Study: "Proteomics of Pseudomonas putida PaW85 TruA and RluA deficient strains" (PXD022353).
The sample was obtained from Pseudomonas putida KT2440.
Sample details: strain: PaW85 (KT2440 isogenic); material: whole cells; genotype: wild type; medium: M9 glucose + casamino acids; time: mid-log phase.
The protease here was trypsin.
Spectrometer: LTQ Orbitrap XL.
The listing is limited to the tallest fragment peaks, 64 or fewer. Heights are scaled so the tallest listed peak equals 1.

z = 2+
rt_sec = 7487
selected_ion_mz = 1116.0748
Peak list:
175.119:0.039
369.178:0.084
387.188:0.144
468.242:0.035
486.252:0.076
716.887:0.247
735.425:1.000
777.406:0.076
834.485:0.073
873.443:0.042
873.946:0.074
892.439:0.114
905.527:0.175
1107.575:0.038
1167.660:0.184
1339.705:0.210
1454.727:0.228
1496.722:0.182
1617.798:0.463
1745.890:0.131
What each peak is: 175.119 y1 +R; 735.425 y6; 834.485 y7 +V; 905.527 y8 +A; 1167.660 y10 +YV; 1339.705 y12 +GD; 1454.727 y13 +D; 1617.798 y14 +Y; 1745.890 y15 +K; 873.443 y15++; 387.188 b4; 486.252 b5 +V; 777.406 b7 +KY; 892.439 b8 +D; 1496.722 b14; 369.178 b4-H2O; 468.242 b5-H2O; 873.946 y15++ iso1
Likeliest peptide: VADTVKYDGDYVAVPVNIHR
Reliability: 0.99
PTMs: none
Matched intensity: 92%
Protein match: Mannose/glucose ABC transporter, glucose-binding periplasmic protein (gtsA, Q88P38)
Protein positions: 127-146